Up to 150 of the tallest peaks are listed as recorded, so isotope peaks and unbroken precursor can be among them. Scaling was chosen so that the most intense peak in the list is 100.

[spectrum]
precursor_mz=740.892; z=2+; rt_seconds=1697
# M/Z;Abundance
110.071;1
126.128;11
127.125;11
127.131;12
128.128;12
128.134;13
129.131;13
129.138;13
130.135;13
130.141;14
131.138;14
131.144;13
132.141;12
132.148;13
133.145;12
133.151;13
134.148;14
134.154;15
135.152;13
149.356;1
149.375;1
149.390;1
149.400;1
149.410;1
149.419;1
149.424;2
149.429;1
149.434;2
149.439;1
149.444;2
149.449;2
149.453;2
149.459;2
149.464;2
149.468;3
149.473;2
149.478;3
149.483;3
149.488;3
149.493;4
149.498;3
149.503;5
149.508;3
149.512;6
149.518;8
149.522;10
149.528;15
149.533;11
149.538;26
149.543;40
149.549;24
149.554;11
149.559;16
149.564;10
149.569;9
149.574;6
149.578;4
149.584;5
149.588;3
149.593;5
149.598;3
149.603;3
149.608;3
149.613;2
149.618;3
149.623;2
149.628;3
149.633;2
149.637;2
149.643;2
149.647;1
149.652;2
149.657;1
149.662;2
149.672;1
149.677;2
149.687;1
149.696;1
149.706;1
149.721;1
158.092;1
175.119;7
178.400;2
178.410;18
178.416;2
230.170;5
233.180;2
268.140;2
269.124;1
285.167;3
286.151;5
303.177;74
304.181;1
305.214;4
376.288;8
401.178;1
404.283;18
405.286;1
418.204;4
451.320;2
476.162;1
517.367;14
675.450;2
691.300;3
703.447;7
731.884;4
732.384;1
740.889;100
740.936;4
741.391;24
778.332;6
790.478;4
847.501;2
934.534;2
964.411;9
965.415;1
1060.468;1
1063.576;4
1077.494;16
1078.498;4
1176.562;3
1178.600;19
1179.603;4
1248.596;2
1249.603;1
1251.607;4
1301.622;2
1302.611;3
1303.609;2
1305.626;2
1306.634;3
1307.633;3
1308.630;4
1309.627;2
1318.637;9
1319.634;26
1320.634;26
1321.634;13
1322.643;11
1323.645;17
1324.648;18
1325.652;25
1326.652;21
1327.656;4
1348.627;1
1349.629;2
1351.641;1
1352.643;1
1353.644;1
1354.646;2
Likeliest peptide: [TMTpro]-VLWSGSEDQR (99%)
Modifications: a TMTpro tag on the N-terminus
Molecular formula: C58[13C]7H102N16[15N]2O21
Calculated mass: 1479.7642 Da
Intensity explained: 52%
Bonds covered: 9 of 9
From protein: Integrin alpha-3 (ITGA3, P26006)
Position in protein: 147-156
Measured neutral mass: 1479.769 Da
Peptide ends: one end was not made by the enzyme
Assigned peaks:
* 126.128 = tag reporter
* 127.125 = tag reporter
* 127.131 = tag reporter
* 128.128 = tag reporter
* 128.134 = tag reporter
* 129.131 = tag reporter
* 129.138 = tag reporter
* 130.135 = tag reporter
* 130.141 = tag reporter
* 131.138 = tag reporter
* 131.144 = tag reporter
* 132.141 = tag reporter
* 132.148 = tag reporter
* 133.145 = tag reporter
* 133.151 = tag reporter
* 134.148 = tag reporter
* 134.154 = tag reporter
* 135.152 = tag reporter
* 158.092 = y1-NH3
* 175.119 = y1
* 285.167 = y2-H2O
* 286.151 = y2-NH3
* 303.177 = y2
* 304.181 = y2 M+1
* 305.214 = whole tag
* 376.288 = a1
* 401.178 = y3-NH3
* 404.283 = b1
* 405.286 = b1 M+1
* 418.204 = y3
* 517.367 = b2
* 675.450 = a3
* 691.300 = y6
* 703.447 = b3
* 731.884 = parent-H2O 2+
* 732.384 = parent-H2O 2+ M+1
* 740.889 = parent 2+
* 741.391 = parent 2+ M+1
* 778.332 = y7
* 790.478 = b4
* 847.501 = b5
* 934.534 = b6
* 964.411 = y8
* 965.415 = y8 M+1
* 1060.468 = y9-NH3
* 1063.576 = b7
* 1077.494 = y9
* 1078.498 = y9 M+1
* 1178.600 = b8
* 1179.603 = b8 M+1

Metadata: Organism: Homo sapiens. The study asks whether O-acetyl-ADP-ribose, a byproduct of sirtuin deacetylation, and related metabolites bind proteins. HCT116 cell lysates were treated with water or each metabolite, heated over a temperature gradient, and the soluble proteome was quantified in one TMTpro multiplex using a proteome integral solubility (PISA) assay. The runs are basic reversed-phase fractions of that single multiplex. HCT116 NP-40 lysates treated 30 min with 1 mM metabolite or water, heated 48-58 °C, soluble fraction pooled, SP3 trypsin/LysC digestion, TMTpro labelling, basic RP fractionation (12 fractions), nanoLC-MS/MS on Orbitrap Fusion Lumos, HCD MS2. The sample: strain: HCT116; material: cell lysate; extract: soluble fraction after 48-58 °C heat gradient; multiplexed treatments: water control, O-acetyl-ADP-ribose, ADP-ribose, nicotinamide, NAD, AMP (1 mM each). Protein digestion was performed with trypsin. Run on Orbitrap Fusion Lumos, fragmented with HCD.